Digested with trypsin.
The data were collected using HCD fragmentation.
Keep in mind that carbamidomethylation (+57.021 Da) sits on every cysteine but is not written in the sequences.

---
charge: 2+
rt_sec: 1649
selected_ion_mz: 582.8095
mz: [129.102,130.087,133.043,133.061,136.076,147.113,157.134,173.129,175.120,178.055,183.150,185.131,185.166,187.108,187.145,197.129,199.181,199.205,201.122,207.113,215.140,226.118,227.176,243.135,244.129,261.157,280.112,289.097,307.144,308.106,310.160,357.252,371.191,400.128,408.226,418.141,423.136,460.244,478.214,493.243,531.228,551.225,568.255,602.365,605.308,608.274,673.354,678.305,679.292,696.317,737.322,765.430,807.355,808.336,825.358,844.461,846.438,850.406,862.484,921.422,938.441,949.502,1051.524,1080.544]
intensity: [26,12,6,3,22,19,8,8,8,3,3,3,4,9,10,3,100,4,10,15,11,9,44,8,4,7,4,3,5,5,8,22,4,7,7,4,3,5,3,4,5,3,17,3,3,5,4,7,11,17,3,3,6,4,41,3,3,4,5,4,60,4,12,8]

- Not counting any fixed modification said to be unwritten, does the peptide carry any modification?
  No modification to report.

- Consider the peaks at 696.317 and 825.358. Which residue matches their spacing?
  The gap equals 129.041 and corresponds to glutamate (E), which has a residue mass of 129.043.

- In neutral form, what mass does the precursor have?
  It is 1163.604 Da, since (m/z − 1.00728) × 2 gives that value.

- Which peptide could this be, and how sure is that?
  LLIEQCFNK
Probability correct: 0.99

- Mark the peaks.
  [(129.10, "y1-H2O"), (130.09, "y1-NH3"), (133.04, "C(cam) immonium"), (147.11, "y1"), (199.18, "a2"), (215.14, "internal-IE-CO"), (227.18, "b2"), (243.14, "internal-IE"), (244.13, "y2-NH3"), (261.16, "y2"), (280.11, "internal-CF-CO"), (289.10, "internal-QC"), (308.11, "internal-CF"), (371.19, "internal-IEQ"), (400.13, "internal-EQC-H2O"), (408.23, "y3"), (418.14, "internal-EQC"), (531.23, "internal-IEQC"), (551.23, "y4-NH3"), (568.26, "y4"), (679.29, "y5-NH3"), (696.32, "y5"), (807.36, "y6-H2O"), (808.34, "y6-NH3"), (825.36, "y6"), (921.42, "y7-NH3"), (938.44, "y7"), (1051.52, "y8")]

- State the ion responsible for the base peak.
  Identity of m/z 199.181: a2 - the first 2 residues (LL), charge 1+, minus CO.

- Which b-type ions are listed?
  b2.

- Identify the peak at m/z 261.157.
  The ion y2 accounts for m/z 261.157: the last 2 residues (NK), charge 1+.

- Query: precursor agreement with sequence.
  Computed m/z 582.8077, giving +3.1 ppm error.